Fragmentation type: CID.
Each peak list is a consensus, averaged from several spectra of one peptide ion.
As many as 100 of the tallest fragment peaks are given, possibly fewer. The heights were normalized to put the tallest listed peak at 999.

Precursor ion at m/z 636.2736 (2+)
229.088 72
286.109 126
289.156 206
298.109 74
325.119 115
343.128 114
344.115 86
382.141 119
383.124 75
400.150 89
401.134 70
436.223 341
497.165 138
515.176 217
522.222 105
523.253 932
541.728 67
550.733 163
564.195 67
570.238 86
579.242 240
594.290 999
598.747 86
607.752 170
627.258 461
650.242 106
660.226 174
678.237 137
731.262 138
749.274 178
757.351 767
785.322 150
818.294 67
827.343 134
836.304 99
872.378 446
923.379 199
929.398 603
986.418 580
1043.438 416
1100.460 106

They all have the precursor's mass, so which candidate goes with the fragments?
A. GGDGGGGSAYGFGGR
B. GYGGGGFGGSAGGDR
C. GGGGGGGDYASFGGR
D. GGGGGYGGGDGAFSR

The answer is C.

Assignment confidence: almost certain
Identified fragments: 229.088 -> b4 | 286.109 -> b5 | 289.156 -> y3 | 325.119 -> b6-18 | 343.128 -> b6 | 382.141 -> b7-18 | 400.150 -> b7 | 436.223 -> y4 | 497.165 -> b8-18 | 515.176 -> b8 | 522.222 -> y11^2 | 523.253 -> y5 | 541.728 -> y12-18^2 | 550.733 -> y12^2 | 570.238 -> y13-18^2 | 579.242 -> y13^2 | 594.290 -> y6 | 598.747 -> y14-18^2 | 607.752 -> y14^2 | 627.258 -> precursor-18^2 | 650.242 -> a9 | 660.226 -> b9-18 | 678.237 -> b9 | 731.262 -> b10-18 | 749.274 -> b10 | 757.351 -> y7 | 818.294 -> b11-18 | 836.304 -> b11 | 872.378 -> y8 | 929.398 -> y9 | 986.418 -> y10 | 1043.438 -> y11 | 1100.460 -> y12